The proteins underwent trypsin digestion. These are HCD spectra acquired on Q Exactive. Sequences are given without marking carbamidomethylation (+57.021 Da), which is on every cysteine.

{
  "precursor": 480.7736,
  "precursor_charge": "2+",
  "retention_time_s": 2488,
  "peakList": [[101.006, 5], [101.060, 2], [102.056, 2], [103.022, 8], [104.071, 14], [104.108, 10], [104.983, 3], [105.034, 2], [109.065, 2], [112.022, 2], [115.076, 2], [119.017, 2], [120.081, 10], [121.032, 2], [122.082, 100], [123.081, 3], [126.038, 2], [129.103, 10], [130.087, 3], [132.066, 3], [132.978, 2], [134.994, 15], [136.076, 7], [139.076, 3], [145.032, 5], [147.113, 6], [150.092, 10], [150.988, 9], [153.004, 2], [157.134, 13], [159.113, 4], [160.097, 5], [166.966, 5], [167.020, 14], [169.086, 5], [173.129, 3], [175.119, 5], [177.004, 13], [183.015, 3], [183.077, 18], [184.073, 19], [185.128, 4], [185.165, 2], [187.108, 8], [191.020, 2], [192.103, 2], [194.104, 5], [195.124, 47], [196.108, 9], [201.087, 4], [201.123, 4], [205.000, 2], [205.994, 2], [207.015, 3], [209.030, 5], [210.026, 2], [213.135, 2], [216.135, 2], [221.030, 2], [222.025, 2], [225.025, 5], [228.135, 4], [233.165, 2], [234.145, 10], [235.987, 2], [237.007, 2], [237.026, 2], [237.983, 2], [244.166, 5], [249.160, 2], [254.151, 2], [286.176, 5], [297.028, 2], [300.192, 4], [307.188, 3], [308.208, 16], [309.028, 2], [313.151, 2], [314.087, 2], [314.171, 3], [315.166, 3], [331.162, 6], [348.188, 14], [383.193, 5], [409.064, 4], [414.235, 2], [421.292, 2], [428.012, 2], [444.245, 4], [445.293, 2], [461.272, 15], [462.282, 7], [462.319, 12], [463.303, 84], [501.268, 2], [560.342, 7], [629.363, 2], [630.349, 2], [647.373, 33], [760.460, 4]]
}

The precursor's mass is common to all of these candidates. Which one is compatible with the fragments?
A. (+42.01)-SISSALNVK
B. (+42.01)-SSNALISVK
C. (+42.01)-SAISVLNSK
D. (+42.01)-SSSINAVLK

Which one? C, (+42.01)-SAISVLNSK. b and y ion matches: 1 for A, 1 for B, 9 for C and 1 for D.

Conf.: 99%
Peak assignments: y1 = 147.113; y2 = 234.145; y3 = 348.188; y4 = 461.272; y5 = 560.342; y6 = 647.373; y7 = 760.460; b2 = 201.087; b3 = 314.171; y1-H2O = 129.103; y1-NH3 = 130.087; y2-H2O = 216.135; y3-NH3 = 331.162; y4-NH3 = 444.245; y6-H2O = 629.363; y6-NH3 = 630.349; b2-H2O = 183.077; b4-H2O = 383.193; a1 = 102.056; a3 = 286.176